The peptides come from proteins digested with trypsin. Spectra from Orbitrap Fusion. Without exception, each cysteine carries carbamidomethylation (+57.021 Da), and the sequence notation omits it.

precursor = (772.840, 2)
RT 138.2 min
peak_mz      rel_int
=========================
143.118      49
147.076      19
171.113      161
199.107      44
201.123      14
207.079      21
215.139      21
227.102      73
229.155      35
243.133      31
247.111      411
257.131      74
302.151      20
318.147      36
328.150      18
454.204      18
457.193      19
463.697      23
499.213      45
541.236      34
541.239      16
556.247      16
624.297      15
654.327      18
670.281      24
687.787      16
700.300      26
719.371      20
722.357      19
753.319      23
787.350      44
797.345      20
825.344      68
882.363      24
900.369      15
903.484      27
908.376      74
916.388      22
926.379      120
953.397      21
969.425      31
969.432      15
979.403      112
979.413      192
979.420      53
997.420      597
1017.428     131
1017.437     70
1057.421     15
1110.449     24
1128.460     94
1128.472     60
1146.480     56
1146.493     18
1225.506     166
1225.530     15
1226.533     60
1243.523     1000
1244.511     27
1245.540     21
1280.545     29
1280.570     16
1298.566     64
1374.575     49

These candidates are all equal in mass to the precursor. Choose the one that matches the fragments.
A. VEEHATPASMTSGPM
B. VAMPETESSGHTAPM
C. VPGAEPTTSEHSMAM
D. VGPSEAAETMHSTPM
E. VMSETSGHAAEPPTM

Option B, VAMPETESSGHTAPM.

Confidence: very strong, 99%
Peak annotations: y12 = 1243.523, y2 = 247.111, y12-18 = 1225.506, b2 = 171.113, y10 = 1017.428, y11-18 = 1128.460, internal PE = 227.102, b13 = 1298.566, y11 = 1146.480, y13 = 1374.575, a2 = 143.118, internal PE-28 = 199.107, y8 = 787.350, y3 = 318.147, y7 = 700.300, y9 = 916.388, b3 = 302.151, internal PETE = 457.193, internal PET = 328.150, b13-18 = 1280.570, y13^2 = 687.787, y5 = 556.247